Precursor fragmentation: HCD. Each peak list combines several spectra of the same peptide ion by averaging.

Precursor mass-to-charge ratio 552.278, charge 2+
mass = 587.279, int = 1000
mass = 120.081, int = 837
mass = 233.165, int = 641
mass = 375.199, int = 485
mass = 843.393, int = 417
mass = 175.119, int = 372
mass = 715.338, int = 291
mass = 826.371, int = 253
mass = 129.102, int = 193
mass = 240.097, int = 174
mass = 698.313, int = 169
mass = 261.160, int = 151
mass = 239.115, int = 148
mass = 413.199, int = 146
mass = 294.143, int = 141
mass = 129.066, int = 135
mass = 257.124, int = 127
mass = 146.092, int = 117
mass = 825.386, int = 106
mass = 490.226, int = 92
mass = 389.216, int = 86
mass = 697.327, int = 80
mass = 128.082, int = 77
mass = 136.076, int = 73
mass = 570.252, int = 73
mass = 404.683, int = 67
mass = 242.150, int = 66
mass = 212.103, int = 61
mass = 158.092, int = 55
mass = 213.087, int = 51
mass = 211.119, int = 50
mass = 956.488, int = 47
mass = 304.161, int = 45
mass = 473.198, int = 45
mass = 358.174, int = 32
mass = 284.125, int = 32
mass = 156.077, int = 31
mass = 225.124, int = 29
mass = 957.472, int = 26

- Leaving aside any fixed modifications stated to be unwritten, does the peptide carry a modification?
  None to report.

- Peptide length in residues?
  A total of 9 residues.

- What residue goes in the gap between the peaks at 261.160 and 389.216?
  It works out to 128.056, which fits glutamine (Q) (residue mass 128.059).

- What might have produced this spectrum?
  {"FLQQPDAER": "99%"}

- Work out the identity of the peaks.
  m/z 587.279: y5
m/z 120.081: F immonium
m/z 233.165: a2
m/z 375.199: y3
m/z 843.393: y7
m/z 175.119: y1
m/z 715.338: y6
m/z 826.371: y7-NH3
m/z 698.313: y6-NH3
m/z 261.160: b2
m/z 413.199: y7-H2O 2+
m/z 294.143: y5 2+
m/z 257.124: int. QQ
m/z 825.386: y7-H2O
m/z 490.226: y4
m/z 389.216: b3
m/z 697.327: y6-H2O
m/z 570.252: y5-NH3
m/z 242.150: int. LQ
m/z 158.092: y1-NH3
m/z 213.087: int. PD
m/z 956.488: y8
m/z 304.161: y2
m/z 473.198: y4-NH3
m/z 358.174: y6 2+
m/z 284.125: int. PDA

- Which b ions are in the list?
  b2 and b3.